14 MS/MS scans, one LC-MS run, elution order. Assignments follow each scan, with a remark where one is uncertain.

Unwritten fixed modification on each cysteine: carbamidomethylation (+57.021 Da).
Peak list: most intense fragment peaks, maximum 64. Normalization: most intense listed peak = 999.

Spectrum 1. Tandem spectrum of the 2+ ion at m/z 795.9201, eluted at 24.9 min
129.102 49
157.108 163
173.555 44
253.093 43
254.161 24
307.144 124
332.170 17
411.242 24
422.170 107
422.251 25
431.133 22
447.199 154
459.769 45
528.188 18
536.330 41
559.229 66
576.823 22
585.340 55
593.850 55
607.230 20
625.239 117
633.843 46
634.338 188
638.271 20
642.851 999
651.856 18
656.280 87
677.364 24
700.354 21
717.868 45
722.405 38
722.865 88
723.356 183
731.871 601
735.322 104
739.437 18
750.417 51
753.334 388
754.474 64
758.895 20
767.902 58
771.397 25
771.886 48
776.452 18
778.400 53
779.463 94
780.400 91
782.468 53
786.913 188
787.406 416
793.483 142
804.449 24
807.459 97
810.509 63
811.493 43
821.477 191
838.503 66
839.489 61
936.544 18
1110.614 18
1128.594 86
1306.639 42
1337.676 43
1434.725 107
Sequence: RPPAR[Methyl]FVPPHDCK - strong
Monoisotopic mass: 1589.8249 Da; Explained intensity: 62%; Protein: Kinesin-like protein KIF1C (KIF1C, O43896); Location: 964-976
Annotated peaks:
ion	m/z
y1-H2O	129.102
int HD	253.093
b2	254.161
y2	307.144
int PPH	332.170
b7-NH3++	411.242
y3	422.170
b4	422.251
int PPHD	447.199
b8-NH3++	459.769
y4	559.229
b10-NH3++	576.823
b10++	585.340
int PPHDC	607.230
b11-H2O++	633.843
b11-NH3++	634.338
y5-H2O	638.271
b11++	642.851
y5	656.280
y12++	717.868
b6-NH3	722.405
b12++	722.865
y6-H2O	735.322
b6	739.437
y6	753.334
prec-H2O++	786.913
prec-NH3++	787.406
a7	810.509
b7-NH3	821.477
b7	838.503
y11	1337.676
y12	1434.725

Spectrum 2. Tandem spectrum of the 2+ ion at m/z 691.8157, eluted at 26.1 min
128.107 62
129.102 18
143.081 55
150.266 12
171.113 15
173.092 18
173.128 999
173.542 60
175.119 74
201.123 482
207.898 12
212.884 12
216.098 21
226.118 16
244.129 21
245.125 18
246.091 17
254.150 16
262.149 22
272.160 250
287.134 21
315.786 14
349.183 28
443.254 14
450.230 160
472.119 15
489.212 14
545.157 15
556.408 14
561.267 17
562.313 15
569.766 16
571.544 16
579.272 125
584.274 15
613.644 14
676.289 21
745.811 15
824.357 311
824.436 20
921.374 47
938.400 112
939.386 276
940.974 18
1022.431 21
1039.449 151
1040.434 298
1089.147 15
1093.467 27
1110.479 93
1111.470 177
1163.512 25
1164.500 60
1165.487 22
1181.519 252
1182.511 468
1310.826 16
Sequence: TVAATN[Deamidated]MNETSSR - strong
Monoisotopic mass: 1381.6144 Da; Explained intensity: 78%
Annotated peaks:
ion	m/z
int AA	143.081
int VA	171.113
int AT	173.092
a2	173.128
y1	175.119
b2	201.123
int AAT-H2O	226.118
int AAT	244.129
y2-NH3	245.125
int MN	246.091
b3-H2O	254.150
y2	262.149
b3	272.160
y3	349.183
y4	450.230
y5-H2O	561.267
y5	579.272
y6-NH3	676.289
y7	824.357
y8-H2O	921.374
y8	939.386
y9	1040.434
y10-H2O	1093.467
y10	1111.470
y11-H2O	1164.500
y11-NH3	1165.487
y11	1182.511

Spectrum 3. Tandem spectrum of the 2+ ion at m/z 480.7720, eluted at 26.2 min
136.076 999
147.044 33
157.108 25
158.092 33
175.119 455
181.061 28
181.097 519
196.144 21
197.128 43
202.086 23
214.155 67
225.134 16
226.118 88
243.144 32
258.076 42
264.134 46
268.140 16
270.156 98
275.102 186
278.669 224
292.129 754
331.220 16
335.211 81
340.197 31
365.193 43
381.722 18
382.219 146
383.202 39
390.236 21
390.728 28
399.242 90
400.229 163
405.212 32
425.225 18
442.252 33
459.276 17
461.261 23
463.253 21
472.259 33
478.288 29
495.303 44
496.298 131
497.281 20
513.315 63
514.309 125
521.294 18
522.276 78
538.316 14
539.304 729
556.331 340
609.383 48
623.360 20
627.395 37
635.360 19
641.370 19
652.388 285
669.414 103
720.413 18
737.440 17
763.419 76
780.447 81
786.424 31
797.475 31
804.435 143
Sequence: YQIPQRR - very strong
Monoisotopic mass: 959.5301 Da; Explained intensity: 71%
Annotated peaks:
ion	m/z
imm. Y	136.076
y1-H2O	157.108
y1-NH3	158.092
y1	175.119
int PQ	226.118
a2	264.134
y4-NH3++	270.156
b2-NH3	275.102
y4++	278.669
b2	292.129
y2	331.220
y5++	335.211
int PQR	382.219
y6-NH3++	390.728
y6++	399.242
b3	405.212
y3-NH3	442.252
y3	459.276
prec-NH3++	472.259
int IPQR	495.303
y4-NH3	539.304
y4	556.331
y5-NH3	652.388
y5	669.414
y6-NH3	780.447
b6	786.424
y6	797.475

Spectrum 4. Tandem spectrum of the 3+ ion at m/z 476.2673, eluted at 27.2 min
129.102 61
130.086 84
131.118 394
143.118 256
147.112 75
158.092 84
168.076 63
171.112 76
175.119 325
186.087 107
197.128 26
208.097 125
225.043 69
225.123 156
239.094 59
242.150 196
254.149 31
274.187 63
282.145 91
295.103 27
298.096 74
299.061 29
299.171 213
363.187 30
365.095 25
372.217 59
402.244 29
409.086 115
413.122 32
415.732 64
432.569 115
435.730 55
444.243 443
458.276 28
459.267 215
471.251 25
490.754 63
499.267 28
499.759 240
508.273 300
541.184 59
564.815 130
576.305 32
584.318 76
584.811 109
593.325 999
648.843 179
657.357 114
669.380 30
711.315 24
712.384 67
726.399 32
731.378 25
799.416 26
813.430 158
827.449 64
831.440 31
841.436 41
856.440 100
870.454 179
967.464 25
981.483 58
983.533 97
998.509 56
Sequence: LQGLQGSGGR[Methyl]GGGLR - strong
Monoisotopic mass: 1425.7801 Da; Explained intensity: 69%; Protein: Kinesin-like protein KIF1C (KIF1C, O43896); Location: 949-963
Annotated peaks:
ion	m/z
int GL-CO	143.118
y1-NH3	158.092
int GL	171.112
y1	175.119
int QG	186.087
b2-NH3	225.123
b2	242.150
b3-NH3	282.145
b3	299.171
y8++	372.217
y4	402.244
y9++	415.732
y10-NH3++	435.730
y10++	444.243
y5	459.267
y11-H2O++	499.267
y11-NH3++	499.759
y11++	508.273
y12++	564.815
y13-H2O++	584.318
y13-NH3++	584.811
y13++	593.325
y14-NH3++	648.843
y14++	657.357
y7-NH3	669.380
y8-NH3	726.399
y9-NH3	813.430
y10-NH3	870.454
y11-NH3	998.509

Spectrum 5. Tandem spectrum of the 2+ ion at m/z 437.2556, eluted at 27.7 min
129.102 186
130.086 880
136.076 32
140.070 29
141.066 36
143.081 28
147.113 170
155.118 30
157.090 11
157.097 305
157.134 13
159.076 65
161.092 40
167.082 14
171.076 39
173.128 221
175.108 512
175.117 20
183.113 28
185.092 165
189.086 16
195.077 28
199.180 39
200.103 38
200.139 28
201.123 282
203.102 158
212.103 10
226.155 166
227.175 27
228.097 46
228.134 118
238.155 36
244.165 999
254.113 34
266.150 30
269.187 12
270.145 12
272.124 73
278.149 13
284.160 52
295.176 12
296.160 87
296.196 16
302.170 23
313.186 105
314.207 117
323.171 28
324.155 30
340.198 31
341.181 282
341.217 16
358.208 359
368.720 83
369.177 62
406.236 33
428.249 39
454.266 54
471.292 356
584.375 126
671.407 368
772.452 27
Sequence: TTSIINPK - very strong
Monoisotopic mass: 872.4967 Da; Explained intensity: 83%; Protein: Kinesin-like protein KIF1C (KIF1C, O43896); Location: 34-41
Annotated peaks:
ion	m/z
y1-H2O	129.102
y1-NH3	130.086
y1	147.113
int TS-CO	161.092
int TS-H2O	171.076
int SI-CO	173.128
a2	175.108
int SI-H2O	183.113
b2-H2O	185.092
int TS	189.086
int II-CO	199.180
int IN-CO	200.139
int SI	201.123
b2	203.102
int NP	212.103
y2-H2O	226.155
int II	227.175
int IN	228.134
y2	244.165
b3-H2O	272.124
int TSI-H2O	284.160
int SII-H2O	296.196
int TSI	302.170
int SII	314.207
y3-H2O	340.198
y3-NH3	341.181
int IIN	341.217
y3	358.208
prec-H2O++	428.249
y4-NH3	454.266
y4	471.292
y5	584.375
y6	671.407
y7	772.452

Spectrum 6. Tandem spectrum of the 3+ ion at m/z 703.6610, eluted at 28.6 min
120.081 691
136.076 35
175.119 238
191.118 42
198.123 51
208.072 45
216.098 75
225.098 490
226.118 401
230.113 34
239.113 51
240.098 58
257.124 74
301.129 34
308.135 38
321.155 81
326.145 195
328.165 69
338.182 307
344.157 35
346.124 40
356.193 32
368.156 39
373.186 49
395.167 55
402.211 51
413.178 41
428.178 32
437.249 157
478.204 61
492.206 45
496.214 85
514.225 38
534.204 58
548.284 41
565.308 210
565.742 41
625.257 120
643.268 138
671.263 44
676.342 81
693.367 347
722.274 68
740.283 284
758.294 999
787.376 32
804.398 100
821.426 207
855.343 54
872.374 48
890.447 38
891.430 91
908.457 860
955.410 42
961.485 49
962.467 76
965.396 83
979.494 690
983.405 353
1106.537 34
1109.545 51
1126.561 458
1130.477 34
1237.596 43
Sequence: SHTSTEDPQFASQQQVYR - very strong
Monoisotopic mass: 2107.9559 Da; Explained intensity: 92%; Protein: Kinesin-like protein KIF1C (KIF1C, O43896); Location: 58-75
Annotated peaks:
ion	m/z
imm. F	120.081
imm. Y	136.076
y1	175.119
int PQ-CO	198.123
int SQ	216.098
b2	225.098
int PQ	226.118
int HT	239.113
int QQ	257.124
b3-H2O	308.135
y2-NH3	321.155
b3	326.145
y2	338.182
int SQQ	344.157
int TED	346.124
int QQV	356.193
int PQF	373.186
b4-H2O	395.167
b4	413.178
b8++	428.178
y3	437.249
b9++	492.206
b5-H2O	496.214
b5	514.225
y4-NH3	548.284
y4	565.308
b10++	565.742
b6-H2O	625.257
b6	643.268
y11++	676.342
y5	693.367
b7-H2O	740.283
b7	758.294
y6-NH3	804.398
y6	821.426
b8	855.343
y7-H2O	890.447
y7-NH3	891.430
y7	908.457
a9	955.410
y8-H2O	961.485
y8-NH3	962.467
b9-H2O	965.396
y8	979.494
b9	983.405
y9-NH3	1109.545
y9	1126.561
b10	1130.477
y10-NH3	1237.596

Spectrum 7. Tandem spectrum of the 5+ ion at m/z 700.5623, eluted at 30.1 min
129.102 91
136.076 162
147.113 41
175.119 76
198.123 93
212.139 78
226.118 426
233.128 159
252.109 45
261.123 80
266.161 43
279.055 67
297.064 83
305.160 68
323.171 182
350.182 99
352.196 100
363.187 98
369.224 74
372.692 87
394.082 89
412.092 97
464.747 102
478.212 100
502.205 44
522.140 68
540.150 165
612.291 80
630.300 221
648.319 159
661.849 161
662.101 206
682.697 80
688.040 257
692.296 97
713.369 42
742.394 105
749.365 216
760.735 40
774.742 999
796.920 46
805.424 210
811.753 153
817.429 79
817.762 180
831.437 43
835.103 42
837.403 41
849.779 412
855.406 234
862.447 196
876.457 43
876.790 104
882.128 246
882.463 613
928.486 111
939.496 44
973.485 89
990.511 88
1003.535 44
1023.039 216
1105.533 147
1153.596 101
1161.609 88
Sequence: KHNSYPQPPQPYPAQRPPGPR[Methyl]YPPYTTPPR - very weak
Annotated peaks:
ion	m/z
imm. Y	136.076
y1	175.119
int PQ-CO	198.123
int PQ	226.118
int YP-CO	233.128
int HN	252.109
int YP	261.123
b2	266.161
int PQP	323.171
y3-NH3	352.196
y3	369.224
y8++	464.747
int HNSY	502.205
b5-H2O	612.291
b5	630.300
y18+++	688.040
int PYPAQR	713.369
y19+++	742.394
y20+++	774.742
y14-NH3++	796.920
y14++	805.424
y21+++	817.429
y21+++ iso1	817.762
y7	831.437
b7-H2O	837.403
y22+++	849.779
b7	855.406
y23+++	882.128
y23+++ iso1	882.463
y8	928.486
y18-NH3++	1023.039
y20++	1161.609

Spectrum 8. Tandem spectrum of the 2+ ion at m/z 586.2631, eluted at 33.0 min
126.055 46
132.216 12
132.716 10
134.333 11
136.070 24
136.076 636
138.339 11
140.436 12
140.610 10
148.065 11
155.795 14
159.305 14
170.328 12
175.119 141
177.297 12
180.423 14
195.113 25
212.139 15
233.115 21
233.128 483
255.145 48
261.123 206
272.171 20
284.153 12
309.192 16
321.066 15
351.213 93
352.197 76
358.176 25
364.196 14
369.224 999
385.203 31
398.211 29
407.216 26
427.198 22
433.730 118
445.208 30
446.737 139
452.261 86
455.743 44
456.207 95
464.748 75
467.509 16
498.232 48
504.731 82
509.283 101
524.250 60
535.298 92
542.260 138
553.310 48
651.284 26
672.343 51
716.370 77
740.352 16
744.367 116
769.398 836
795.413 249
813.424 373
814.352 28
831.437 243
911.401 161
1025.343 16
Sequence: YPPYTT[Phospho]PPR - strong / YPPYT[Phospho]TPPR - very weak
Monoisotopic mass: 1170.5111 Da; Explained intensity: 58%; Protein: Kinesin-like protein KIF1C (KIF1C, O43896); Location: 1078-1086
Annotated peaks for the leading candidate:
ion	m/z
imm. Y	136.076
y1	175.119
int PP	195.113
a2	233.128
y2-NH3	255.145
b2	261.123
y2	272.171
y3-H2O	351.213
y3-NH3	352.197
b3	358.176
y3	369.224
y7-H3PO4++	407.216
y4-H3PO4	452.261
y8-H3PO4++	455.743
y7++	456.207
y8++	504.731
y5-H3PO4	553.310
y5	651.284
y6-H3PO4	716.370
y7-H3PO4	813.424
y6	814.352
y7	911.401

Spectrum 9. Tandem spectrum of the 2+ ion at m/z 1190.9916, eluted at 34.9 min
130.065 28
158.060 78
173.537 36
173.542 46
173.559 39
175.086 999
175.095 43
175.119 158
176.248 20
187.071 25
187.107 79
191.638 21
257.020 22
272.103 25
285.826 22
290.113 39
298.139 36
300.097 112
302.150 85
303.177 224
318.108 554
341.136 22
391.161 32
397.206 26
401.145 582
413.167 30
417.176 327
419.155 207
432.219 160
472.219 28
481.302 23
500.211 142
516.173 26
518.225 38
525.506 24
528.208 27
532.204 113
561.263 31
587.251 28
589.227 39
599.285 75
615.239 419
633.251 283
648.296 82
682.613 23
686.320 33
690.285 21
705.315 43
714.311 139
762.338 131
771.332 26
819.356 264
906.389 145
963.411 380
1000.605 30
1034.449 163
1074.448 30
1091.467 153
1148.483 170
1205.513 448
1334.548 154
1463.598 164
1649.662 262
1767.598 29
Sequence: DVW[Oxidation]DTVGEEEGGGAGSGGGSEEGAR - moderate
Annotated peaks:
ion	m/z
y1	175.119
int GE	187.071
a2	187.107
int W[Oxidation]D-CO	290.113
int VW[Oxidation]	302.150
y3	303.177
int W[Oxidation]D	318.108
int W[Oxidation]DT-H2O	401.145
b3	417.176
int W[Oxidation]DT	419.155
y4	432.219
int VW[Oxidation]DT	518.225
b4	532.204
y5	561.263
b5-H2O	615.239
b5	633.251
y6	648.296
y7	705.315
b6-H2O	714.311
y8	762.338
b7-H2O	771.332
y9	819.356
y10	906.389
y11	963.411
y12	1034.449
y13-NH3	1074.448
y13	1091.467
y14	1148.483
y15	1205.513
y16	1334.548
y17	1463.598
y19	1649.662

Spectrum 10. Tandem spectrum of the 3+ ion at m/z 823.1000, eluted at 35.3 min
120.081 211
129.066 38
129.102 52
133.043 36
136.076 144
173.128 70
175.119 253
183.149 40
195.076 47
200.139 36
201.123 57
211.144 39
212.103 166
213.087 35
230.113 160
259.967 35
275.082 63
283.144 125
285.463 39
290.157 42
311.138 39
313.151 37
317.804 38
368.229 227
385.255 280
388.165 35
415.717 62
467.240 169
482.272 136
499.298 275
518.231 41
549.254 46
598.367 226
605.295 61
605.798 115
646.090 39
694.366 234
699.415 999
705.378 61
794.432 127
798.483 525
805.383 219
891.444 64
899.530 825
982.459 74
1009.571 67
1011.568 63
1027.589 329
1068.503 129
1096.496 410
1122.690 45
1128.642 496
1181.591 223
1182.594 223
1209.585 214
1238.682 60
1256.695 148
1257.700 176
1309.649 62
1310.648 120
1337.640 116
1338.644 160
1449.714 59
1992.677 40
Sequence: FYRLNQCNLQTQTVTVNPIR via the M+2 peak - very strong
Monoisotopic mass: 2464.2645 Da; Explained intensity: 87%; Protein: Tyrosine-protein phosphatase non-receptor type 21 (PTPN21, Q16825); Location: 303-322
Annotated peaks:
ion	m/z
imm. F	120.081
imm. C(cam)	133.043
imm. Y	136.076
int TV-CO	173.128
y1	175.119
int PI-CO	183.149
int TV	201.123
int PI	211.144
int NP	212.103
int QT	230.113
int CN	275.082
a2	283.144
b2	311.138
y3-NH3	368.229
y3	385.255
int CNL	388.165
b3	467.240
y4-NH3	482.272
y4	499.298
y5	598.367
b9++	605.295
b9++ iso1	605.798
b5	694.366
y6	699.415
y7	798.483
y8	899.530
b7	982.459
y9-H2O	1009.571
y9	1027.589
a8	1068.503
b8	1096.496
y10	1128.642
a9	1181.591
a9 iso1	1182.594
b9	1209.585
y11-H2O	1238.682
y11	1256.695
y11 iso1	1257.700
a10	1309.649
a10 iso1	1310.648
b10	1337.640
b10 iso1	1338.644

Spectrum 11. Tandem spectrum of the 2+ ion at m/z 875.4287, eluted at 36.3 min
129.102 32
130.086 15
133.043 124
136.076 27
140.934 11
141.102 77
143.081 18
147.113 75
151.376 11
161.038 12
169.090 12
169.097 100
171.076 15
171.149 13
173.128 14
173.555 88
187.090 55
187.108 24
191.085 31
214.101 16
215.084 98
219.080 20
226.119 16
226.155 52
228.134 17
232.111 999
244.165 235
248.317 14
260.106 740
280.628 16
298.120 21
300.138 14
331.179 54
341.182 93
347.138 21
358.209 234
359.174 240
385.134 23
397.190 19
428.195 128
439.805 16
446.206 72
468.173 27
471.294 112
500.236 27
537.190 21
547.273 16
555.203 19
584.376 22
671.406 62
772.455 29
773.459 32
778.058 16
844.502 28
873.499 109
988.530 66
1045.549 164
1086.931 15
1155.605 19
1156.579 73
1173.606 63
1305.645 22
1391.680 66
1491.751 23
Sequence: CVVSMQGN[Deamidated]TTSIINPK - very strong
Monoisotopic mass: 1748.8437 Da; Explained intensity: 83%; Protein: Kinesin-like protein KIF1C (KIF1C, O43896); Location: 26-41
Annotated peaks:
ion	m/z
y1-H2O	129.102
y1-NH3	130.086
a1	133.043
y1	147.113
int VS-H2O	169.097
int VS	187.108
int SM-CO	191.085
int SM	219.080
y2-H2O	226.155
int IN	228.134
a2	232.111
y2	244.165
b2	260.106
a3	331.179
y3-NH3	341.182
int SMQ	347.138
y3	358.209
b3	359.174
b4-H2O	428.195
b4	446.206
y4	471.294
y5	584.376
y6	671.406
y7	772.455
y8	873.499
y9	988.530
y10	1045.549
y11-H2O	1155.605
y11-NH3	1156.579
y11	1173.606
y13	1391.680

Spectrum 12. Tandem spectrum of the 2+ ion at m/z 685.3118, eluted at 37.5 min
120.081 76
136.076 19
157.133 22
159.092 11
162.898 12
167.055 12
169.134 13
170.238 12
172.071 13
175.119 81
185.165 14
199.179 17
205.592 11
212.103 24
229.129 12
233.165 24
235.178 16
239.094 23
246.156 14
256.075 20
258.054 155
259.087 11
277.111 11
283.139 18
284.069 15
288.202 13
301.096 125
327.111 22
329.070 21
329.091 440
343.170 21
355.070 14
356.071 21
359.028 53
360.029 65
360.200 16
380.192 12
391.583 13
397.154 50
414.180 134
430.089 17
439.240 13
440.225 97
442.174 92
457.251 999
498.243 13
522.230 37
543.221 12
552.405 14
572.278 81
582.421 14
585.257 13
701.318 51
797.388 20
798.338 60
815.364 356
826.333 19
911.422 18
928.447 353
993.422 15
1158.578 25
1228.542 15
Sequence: CN[Ammonia-loss]AIINEDPNAR - moderate
Annotated peaks:
ion	m/z
y1	175.119
int PN	212.103
y2-NH3	229.129
y2	246.156
b2	258.054
int PNA	283.139
a3	301.096
b3	329.091
y3-NH3	343.170
y3	360.200
a4	414.180
y4-H2O	439.240
y4-NH3	440.225
b4	442.174
y4	457.251
y5	572.278
y6	701.318
b7	798.338
y7	815.364
y8-NH3	911.422
y8	928.447

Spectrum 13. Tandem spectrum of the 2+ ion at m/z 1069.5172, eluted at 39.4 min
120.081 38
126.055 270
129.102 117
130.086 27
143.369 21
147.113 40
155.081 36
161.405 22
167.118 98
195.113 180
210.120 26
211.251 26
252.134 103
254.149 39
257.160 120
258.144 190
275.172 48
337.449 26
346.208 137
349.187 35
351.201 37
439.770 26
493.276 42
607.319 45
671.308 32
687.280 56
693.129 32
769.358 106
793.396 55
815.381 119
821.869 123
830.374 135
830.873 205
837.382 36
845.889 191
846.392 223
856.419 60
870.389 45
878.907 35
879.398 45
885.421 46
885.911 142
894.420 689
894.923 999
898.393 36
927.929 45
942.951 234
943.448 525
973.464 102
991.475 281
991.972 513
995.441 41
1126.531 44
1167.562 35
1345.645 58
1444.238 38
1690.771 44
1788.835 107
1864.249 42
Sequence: GVPPPPGPPSEPVDWNFAQK with a sodium ion in place of a proton (+21.982 Da); the site is not settled - strong
Protein: Kinesin-like protein KIF1C (KIF1C, O43896); Location: 610-629
Annotated peaks:
ion	m/z
imm. F	120.081
a2	129.102
y1-NH3	130.086
y1	147.113
int PPG	252.134
b3	254.149
y2-H2O	257.160
y2-NH3	258.144
y2	275.172
y3	346.208
int PPPG	349.187
b4	351.201
y4	493.276
y5	607.319
y6	793.396
y15-NH3++	837.382
y15++	845.889
y15++ iso1	846.392
y16-H2O++	885.421
y16-NH3++	885.911
y16++	894.420
y16++ iso1	894.923
y17++	942.951
y17++ iso1	943.448
y18++	991.475
y18++ iso1	991.972
y9	1126.531
b14	1345.645
y15	1690.771

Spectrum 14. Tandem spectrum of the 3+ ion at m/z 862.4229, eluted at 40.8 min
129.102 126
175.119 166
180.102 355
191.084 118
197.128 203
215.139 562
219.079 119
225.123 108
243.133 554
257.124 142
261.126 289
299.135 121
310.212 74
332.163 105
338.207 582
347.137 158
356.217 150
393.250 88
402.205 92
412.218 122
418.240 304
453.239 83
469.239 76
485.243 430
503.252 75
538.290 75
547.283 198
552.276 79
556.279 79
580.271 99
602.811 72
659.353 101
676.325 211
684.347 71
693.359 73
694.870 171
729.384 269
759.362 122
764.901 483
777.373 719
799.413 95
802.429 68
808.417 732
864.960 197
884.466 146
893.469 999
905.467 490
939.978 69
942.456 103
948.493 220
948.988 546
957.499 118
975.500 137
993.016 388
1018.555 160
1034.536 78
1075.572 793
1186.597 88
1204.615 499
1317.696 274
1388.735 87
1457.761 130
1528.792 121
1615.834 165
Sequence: ELLM[Oxidation]AQGLSAS[Phospho]ALEGLKTEEGSVR - very strong
Monoisotopic mass: 2584.2455 Da; Explained intensity: 80%; Protein: Kinesin-like protein KIF1C (KIF1C, O43896); Location: 375-398
Annotated peaks:
ion	m/z
y1	175.119
int M[Oxidation]A-CO	191.084
a2	215.139
int M[Oxidation]A	219.079
b2-H2O	225.123
b2	243.133
int AQG	257.124
int LM[Oxidation]	261.126
int LM[Oxidation]A	332.163
b3-H2O	338.207
int M[Oxidation]AQ	347.137
b3	356.217
y4	418.240
y8++	453.239
b4-H2O	485.243
b4	503.252
y10++	538.290
y5	547.283
b5-H2O	556.279
y11++	602.811
y12++	659.353
y6	676.325
y13++	694.870
y14-H3PO4++	729.384
b7	759.362
y15-H3PO4++	764.901
y7	777.373
y16-H3PO4++	808.417
y17-H3PO4++	864.960
y18-H3PO4++	893.469
y8	905.467
y18++	942.456
y19-H3PO4++	957.499
y20-H3PO4++	993.016
y9	1018.555
y10	1075.572
y11-H2O	1186.597
y11	1204.615
y12	1317.696
y13	1388.735
y14-H3PO4	1457.761
y15-H3PO4	1528.792
y16-H3PO4	1615.834

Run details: Organism(s): Homo sapiens. Crosslinking mass spectrometry of purified recombinant human KIF1C-GFP to probe intramolecular autoinhibitory contacts between motor domain and stalk. KIF1C was crosslinked alone at physiological salt, alone at high salt, or together with the PTPN21 FERM domain, using BS3 or EDC crosslinkers. Conditions of this sample: material: purified recombinant KIF1C-GFP with PTPN21 FERM domain; treatment: PTPN21 FERM domain; salt: 150 mM NaCl. Digestion protease: trypsin. The measurements were made on Orbitrap Fusion.